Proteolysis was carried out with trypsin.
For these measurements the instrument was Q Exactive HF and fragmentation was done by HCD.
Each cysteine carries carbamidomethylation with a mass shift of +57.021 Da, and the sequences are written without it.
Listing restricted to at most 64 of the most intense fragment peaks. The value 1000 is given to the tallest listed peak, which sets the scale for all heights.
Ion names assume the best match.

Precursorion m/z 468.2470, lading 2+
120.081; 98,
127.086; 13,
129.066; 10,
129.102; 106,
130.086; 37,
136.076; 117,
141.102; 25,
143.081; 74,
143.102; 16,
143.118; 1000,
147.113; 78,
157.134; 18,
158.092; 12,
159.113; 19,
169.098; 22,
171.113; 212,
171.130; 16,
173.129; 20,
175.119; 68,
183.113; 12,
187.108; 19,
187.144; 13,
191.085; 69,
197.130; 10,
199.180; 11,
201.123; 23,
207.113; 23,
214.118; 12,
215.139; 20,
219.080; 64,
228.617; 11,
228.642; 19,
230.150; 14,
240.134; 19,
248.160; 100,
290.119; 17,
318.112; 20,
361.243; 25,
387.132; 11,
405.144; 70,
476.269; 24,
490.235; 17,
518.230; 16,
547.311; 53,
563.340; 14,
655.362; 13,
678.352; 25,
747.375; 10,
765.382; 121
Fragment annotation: 147.113 (y1 +K), 248.160 (y2 +T), 361.243 (y3 +I), 476.269 (y4 +D), 547.311 (y5 +A), 678.352 (y6 +M), 765.382 (y7 +S), 171.113 (b2 +AV), 129.102 (y1-H2O), 130.086 (y1-NH3), 747.375 (y7-H2O), 240.134 (b3-H2O), 143.118 (a2), 230.150 (a3), 159.113 (int VS-CO), 169.098 (int VS-H2O), 187.108 (int VS), 187.144 (int IT-CO), 191.085 (int SM-CO), 197.130 (int IT-H2O), 215.139 (int IT), 219.080 (int SM), 290.119 (int SMA), 318.112 (int MAD), 405.144 (int SMAD)
Possible sequences:
1) AVSMADITK	near certain, 99%
Modifications: none; Monoisotopic mass: 934.4794 Da; Share of listed intensity explained: 76%; Bonds covered: 7 of 8; Order not shown by the fragments: A1-V2